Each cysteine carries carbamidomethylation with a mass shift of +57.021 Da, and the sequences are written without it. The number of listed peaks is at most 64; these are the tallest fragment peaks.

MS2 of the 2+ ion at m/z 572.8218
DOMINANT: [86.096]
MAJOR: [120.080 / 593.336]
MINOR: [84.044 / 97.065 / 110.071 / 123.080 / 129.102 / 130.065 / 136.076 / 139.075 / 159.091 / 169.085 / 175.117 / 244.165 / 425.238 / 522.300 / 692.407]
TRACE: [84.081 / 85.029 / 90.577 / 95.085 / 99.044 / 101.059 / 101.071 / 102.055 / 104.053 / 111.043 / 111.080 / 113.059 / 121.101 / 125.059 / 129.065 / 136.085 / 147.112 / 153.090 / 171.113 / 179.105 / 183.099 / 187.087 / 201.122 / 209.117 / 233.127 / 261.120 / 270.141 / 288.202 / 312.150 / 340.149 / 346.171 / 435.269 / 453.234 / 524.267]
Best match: [Gln->pyro-Glu]-QDLLVASLFR - 99%
Modified residues: cyclisation to pyroglutamate on the N-terminus
Chemical formula: C53H85N13O15
Monoisotopic mass: 1143.6288 Da
Mass error: +0.2 ppm
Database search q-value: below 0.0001
Precursor neutral mass: 1143.629 Da
Order not fixed by the main ion series: Q1-L3, L8-F9
What each peak is: 86.096 = imm(L/I); 593.336 = y5; 120.080 = imm(F); 692.407 = y6; 175.117 = y1; 522.300 = y4; 84.044 = a1; 425.238 = a4; 453.234 = b4; 201.122 = SL internal; 435.269 = y3; 340.149 = b3; 312.150 = a3; 101.071 = imm(Q); 171.113 = VA internal

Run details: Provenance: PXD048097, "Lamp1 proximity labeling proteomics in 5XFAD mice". Source species: Mus musculus. The sample: treatment: proximity labeling with Lamp1 bait. Digestion: trypsin. How were the spectra acquired? On Q Exactive, using HCD.